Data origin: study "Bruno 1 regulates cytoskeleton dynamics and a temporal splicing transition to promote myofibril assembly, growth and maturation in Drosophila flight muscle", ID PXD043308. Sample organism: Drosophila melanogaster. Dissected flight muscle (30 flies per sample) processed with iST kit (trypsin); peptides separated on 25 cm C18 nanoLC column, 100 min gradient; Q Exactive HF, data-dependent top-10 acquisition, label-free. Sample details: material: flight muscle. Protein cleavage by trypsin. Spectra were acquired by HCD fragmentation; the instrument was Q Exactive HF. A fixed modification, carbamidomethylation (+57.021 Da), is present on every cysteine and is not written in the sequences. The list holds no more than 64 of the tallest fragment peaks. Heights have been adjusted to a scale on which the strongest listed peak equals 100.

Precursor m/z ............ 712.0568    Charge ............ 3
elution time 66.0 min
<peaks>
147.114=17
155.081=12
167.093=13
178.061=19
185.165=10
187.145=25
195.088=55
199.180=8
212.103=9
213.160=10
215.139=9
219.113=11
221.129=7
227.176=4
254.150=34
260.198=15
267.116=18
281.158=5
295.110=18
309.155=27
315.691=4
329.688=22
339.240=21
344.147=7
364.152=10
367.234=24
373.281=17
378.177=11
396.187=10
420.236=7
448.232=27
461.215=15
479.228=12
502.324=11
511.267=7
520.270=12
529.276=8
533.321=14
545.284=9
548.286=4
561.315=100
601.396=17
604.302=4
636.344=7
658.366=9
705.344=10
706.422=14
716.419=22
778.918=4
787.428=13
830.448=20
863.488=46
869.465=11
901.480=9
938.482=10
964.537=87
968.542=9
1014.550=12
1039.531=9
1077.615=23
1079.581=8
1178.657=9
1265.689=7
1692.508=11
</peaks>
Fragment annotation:
ion	m/z
b6+	561.315
y8+	964.537
b2+	195.088
y7+	863.488
PGV internal	254.150
PPN internal	309.155
b5+	448.232
y3++	187.145
PGVI internal	367.234
y9+	1077.615
y6+	716.419
b7++	329.688
y1+	147.114
y5+	601.396
y3+	373.281
y2+	260.198
a6+	533.321
a2+	167.093
y14++	787.428
PG internal	155.081
b11-H2O++	520.270
y4+	502.324
b9+	869.465
VI-CO internal	185.165
b10-H2O+	938.482
PPNS internal	396.187
TFD internal	364.152
VI internal	213.160
b7+	658.366
b11-H2O+	1039.531
TL internal	215.139
PN internal	212.103
LL-CO internal	199.180
b11++	529.276
DVE internal	344.147
a5+	420.236
b13++	636.344
b6++	281.158
y14-NH3++	778.918
LL internal	227.176
Possible identities:
- GHPGVIPPNSTLTFDVELLK (prob. 99%)
Chemical formula: C98H156N24O29 | Monoisotopic mass: 2133.1470 Da | Protein match: Peptidyl-prolyl cis-trans isomerase Fkbp12 (Fkbp12, P48375) | Position in protein: 87-106 | Measured neutral mass: 2133.149 Da | Residues whose order the peaks leave open: G1-H2, P3-V5, P8-N9, S10-T11